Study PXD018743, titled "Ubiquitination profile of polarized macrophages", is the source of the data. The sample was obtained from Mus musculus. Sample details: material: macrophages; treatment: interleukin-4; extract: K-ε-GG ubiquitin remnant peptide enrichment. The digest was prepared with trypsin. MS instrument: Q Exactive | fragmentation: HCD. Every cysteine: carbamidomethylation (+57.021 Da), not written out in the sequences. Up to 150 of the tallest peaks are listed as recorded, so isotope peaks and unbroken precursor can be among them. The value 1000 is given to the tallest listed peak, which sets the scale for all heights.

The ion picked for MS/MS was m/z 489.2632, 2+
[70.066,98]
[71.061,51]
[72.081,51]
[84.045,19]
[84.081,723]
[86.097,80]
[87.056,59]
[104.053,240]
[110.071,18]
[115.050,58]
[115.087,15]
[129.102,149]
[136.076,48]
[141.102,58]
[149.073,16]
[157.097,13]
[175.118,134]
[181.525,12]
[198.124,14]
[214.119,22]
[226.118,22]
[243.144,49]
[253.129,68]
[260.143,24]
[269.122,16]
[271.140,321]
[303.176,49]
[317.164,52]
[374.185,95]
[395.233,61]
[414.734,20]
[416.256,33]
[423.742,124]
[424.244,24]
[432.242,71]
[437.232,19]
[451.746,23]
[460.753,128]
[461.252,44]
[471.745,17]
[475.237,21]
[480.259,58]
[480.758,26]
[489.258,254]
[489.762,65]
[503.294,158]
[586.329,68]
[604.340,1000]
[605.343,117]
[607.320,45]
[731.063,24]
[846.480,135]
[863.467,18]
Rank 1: MK[+114.0429]TSIQR - 99%
Elemental formula: C39H72N14O13S | Calculated monoisotopic mass: 976.5124 Da | Mass error: -0.6 ppm | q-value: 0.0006 | Source protein: ATP-dependent 6-phosphofructokinase, platelet type (Pfkp, Q9WUA3) | Position in protein: 625-631 | Protein's organism: Mus musculus | Residues whose order the peaks leave open: none
Annotation: 84.045 = imm Q-NH3, 86.097 = imm L/I, 104.053 = imm M, 175.118 = y1, 243.144 = y4-H2O 2+, 303.176 = y2, 374.185 = b2, 414.734 = y6-H2O 2+, 416.256 = y3, 423.742 = y6 2+, 424.244 = y6 2+ M+1, 475.237 = b3, 480.259 = prec-H2O 2+, 480.758 = prec-H2O 2+ M+1, 503.294 = y4, 586.329 = y5-H2O, 604.340 = y5, 605.343 = y5 M+1, 846.480 = y6